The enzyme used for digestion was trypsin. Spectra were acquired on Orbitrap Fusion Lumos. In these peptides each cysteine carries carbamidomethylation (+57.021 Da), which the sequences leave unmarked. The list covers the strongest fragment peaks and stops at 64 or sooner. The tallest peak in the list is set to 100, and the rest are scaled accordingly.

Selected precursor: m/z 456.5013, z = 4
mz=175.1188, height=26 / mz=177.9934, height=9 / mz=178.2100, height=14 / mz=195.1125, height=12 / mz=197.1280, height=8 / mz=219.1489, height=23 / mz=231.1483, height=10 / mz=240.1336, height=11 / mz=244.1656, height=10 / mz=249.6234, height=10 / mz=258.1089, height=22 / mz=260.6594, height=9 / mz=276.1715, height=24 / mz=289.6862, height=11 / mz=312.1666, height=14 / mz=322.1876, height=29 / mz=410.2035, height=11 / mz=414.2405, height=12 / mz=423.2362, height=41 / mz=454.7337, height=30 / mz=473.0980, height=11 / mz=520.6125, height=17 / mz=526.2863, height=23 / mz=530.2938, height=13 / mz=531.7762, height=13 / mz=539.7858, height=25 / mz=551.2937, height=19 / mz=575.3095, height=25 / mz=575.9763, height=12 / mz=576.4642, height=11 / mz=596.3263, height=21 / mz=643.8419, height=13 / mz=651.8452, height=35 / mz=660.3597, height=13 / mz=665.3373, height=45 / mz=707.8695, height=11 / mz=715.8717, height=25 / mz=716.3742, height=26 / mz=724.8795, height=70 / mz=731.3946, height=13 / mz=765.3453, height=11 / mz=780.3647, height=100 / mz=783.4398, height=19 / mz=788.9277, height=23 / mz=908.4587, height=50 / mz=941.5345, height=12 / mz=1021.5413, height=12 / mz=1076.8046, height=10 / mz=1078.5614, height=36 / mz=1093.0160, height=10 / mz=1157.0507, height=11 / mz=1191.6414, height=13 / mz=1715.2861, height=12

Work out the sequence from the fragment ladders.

From precursor m/z 456.5013 and charge 4+, the neutral mass comes to 1821.976 Da.

Stepping through the y ions from the C-terminus, beginning from water plus a proton (19.018):
y1 175.1188: +156.1010 = R
y2 322.1876: +147.0688 = F
y3 423.2362: +101.0486 = T
y4 551.2937: +128.0575 = Q
y5 665.3373: +114.0436 = N
y6 780.3647: +115.0274 = D
y7 908.4587: +128.0940 = K
y8 1021.5413: +113.0826 = L/I
y9 1078.5614: +57.0201 = G
y10 1191.6414: +113.0800 = L/I
What is left from the last y ion to MH+: 631.34 = residues left unassigned

Putting the steps together: (631.34 Da)LGLKDNQTFR. This is not a full sequence. Leu and Ile weigh the same, so both are written L.

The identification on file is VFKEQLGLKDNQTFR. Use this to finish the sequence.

The gap of 631.34 is VFKEQ, calculated 631.333.
Whole peptide: calculated 1821.974 Da, measured 1821.976.

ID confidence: 0.99
Fragment annotation: y1 at 175.1188; a2 at 219.1489; internal-EQ at 258.1089; internal-FK at 276.1715; y2 at 322.1876; y3 at 423.2362; y7(2+) at 454.7337; y13(3+) at 526.2863; y9(2+) at 539.7858; y4 at 551.2937; y14(3+) at 575.3095; y10(2+) at 596.3263; y11-17(2+) at 651.8452; y11(2+) at 660.3597; y5 at 665.3373; y12-18(2+) at 715.8717; y12-18(2+) 13C at 716.3742; y12(2+) at 724.8795; y6 at 780.3647; y13(2+) at 788.9277; y7 at 908.4587; y8 at 1021.5413; y9 at 1078.5614; y10 at 1191.6414